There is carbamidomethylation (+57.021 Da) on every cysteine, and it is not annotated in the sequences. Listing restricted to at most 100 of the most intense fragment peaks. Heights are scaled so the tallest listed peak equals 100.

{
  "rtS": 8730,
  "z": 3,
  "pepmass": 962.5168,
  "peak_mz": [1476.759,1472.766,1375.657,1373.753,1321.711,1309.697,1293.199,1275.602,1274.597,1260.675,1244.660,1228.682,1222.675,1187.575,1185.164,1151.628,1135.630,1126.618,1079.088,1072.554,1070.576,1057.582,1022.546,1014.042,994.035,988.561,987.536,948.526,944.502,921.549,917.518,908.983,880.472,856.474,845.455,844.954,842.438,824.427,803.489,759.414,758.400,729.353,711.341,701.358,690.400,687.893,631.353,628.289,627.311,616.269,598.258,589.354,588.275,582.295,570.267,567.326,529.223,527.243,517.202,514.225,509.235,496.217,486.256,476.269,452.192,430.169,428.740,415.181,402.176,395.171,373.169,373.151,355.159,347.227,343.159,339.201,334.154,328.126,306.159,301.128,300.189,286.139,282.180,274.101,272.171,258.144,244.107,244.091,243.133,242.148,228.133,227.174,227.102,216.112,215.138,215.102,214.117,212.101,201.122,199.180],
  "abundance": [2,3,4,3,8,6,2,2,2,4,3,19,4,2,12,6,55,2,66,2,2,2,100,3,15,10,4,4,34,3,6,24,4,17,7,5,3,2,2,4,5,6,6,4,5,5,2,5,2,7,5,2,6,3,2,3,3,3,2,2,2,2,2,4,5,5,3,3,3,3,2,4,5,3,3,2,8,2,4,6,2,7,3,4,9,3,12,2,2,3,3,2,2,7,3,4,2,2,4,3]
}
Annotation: y_8 at 917.518 | y_11 2+ at 631.353 | y_12 2+ at 687.893 | y_15 2+ at 844.954 | y_16 2+ at 880.472 | y_17 2+ at 908.983 | y_18 2+ at 944.502 | y_19 2+ at 994.035 | y_20 2+ at 1022.546 | y_21 2+ at 1079.088 | y_22 2+ at 1135.630 | y_23 2+ at 1185.164 | y_24 2+ at 1228.682 | y_25 2+ at 1293.199 | y_26 2+ at 1321.711 | b_2 at 244.107 | b_3 at 301.128 | b_4 at 430.169 | b_5 at 517.202 | b_6 at 616.269 | b_7 at 729.353 | b_8 at 842.438 | y_11-NH3 at 1244.660 | y_21-NH3 2+ at 1070.576 | y_22-H2O 2+ at 1126.618 | b_6-H2O at 598.258 | b_7-H2O at 711.341 | b_8-H2O at 824.427 | a_2 at 216.112 | a_4 at 402.176 | a_6 at 588.275 | a_7 at 701.358 | II-CO internal at 199.180 | IS internal at 201.122 | EI-CO internal at 215.138 | II internal at 227.174 | GVA internal at 228.133 | QL internal at 242.148 | EI internal at 243.133 | VTG internal at 258.144 | GES internal at 274.101 | SVI-H2O internal at 282.180 | SVI internal at 300.189 | WGE internal at 373.151 | GESV internal at 373.169 | y_15 2+ 13C at 845.455
Ranked matches: {"GWGESVIIGVAGAGQEISTRPFQLVTGR": "99%"}
Calculated monoisotopic mass: 2884.5195 Da
Bond coverage: 15 of 27
Precursor neutral mass: 2884.529 Da
Residues the ladder does not order: G1-W2, G14-E16, S18-R20, P21-R28

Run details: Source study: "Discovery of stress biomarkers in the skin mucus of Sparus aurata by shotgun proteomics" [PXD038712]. Organism: Sparus aurata. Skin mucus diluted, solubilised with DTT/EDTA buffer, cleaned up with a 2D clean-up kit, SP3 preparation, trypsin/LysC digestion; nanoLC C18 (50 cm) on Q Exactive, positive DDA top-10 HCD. Digested with trypsin. Spectra from Q Exactive.